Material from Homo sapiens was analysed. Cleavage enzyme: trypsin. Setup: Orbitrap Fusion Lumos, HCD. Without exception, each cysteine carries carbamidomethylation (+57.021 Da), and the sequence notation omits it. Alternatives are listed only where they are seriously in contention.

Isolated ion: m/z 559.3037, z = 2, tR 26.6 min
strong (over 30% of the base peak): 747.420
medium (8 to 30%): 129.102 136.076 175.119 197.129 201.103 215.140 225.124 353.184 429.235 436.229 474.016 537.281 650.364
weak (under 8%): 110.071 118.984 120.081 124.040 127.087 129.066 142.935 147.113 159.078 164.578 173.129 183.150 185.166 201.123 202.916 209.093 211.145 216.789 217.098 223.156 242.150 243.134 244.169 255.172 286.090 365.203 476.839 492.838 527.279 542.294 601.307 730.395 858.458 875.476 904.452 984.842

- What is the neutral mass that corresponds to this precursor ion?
  1116.593 Da, i.e. (m/z − 1.00728) × 2.

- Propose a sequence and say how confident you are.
  ELQPLTFNR - very strong

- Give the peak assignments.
  imm F at 120.081, y1 at 175.119, internal PL-CO at 183.150, internal PL at 211.145, a2 at 215.140, b2-H2O at 225.124, internal LQ at 242.150, b2 at 243.134, b3-H2O at 353.184, y6-H2O^2 at 365.203, y7-H2O^2 at 429.235, y3 at 436.229, y4 at 537.281, y5 at 650.364, y6-NH3 at 730.395, y6 at 747.420, y7-NH3 at 858.458, y7 at 875.476